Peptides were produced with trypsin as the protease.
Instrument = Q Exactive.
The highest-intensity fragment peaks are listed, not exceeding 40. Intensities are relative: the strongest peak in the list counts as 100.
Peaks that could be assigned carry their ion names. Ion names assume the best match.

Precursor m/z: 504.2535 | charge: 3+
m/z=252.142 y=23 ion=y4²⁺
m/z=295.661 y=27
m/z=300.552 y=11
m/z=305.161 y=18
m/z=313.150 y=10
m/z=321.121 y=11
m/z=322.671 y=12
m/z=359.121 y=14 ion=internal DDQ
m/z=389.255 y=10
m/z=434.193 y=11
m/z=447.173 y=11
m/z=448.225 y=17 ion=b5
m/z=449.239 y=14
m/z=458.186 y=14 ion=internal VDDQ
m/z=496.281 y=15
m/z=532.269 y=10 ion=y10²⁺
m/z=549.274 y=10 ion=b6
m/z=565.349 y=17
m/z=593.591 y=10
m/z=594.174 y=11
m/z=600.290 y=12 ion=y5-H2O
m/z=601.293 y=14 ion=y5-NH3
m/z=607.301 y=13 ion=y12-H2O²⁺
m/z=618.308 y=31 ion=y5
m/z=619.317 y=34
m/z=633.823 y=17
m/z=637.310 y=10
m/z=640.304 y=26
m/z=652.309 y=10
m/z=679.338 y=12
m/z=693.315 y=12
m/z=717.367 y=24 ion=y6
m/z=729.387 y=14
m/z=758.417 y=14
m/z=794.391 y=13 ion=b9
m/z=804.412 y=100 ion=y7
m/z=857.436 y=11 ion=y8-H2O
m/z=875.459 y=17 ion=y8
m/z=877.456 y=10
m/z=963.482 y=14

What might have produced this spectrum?
HAAPATSASVDDQIK [0.99]